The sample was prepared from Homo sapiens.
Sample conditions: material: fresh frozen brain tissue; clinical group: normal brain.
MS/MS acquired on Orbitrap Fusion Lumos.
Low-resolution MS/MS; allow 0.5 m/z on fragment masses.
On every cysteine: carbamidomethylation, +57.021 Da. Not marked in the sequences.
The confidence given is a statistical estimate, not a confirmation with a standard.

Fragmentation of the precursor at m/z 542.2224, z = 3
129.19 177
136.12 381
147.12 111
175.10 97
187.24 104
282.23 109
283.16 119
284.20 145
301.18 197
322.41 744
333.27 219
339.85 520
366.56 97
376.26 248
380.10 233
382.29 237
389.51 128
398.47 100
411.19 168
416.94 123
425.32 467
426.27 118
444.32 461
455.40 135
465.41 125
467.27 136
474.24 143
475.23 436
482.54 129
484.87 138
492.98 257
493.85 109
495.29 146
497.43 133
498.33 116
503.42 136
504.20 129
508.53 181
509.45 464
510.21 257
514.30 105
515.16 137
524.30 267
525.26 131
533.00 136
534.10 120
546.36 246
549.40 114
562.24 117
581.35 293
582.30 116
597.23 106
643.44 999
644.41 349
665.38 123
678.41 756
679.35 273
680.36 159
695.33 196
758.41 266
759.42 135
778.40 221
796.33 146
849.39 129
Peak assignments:
147.12,y1 +K
284.20,y2 +H
475.23,b4
322.41,b6-98^2+
444.32,b8-98^2+
524.30,b9-98^2+
509.45,parent-98^3+
Interpretation: KGCES[Phospho]VDECPVHK - moderate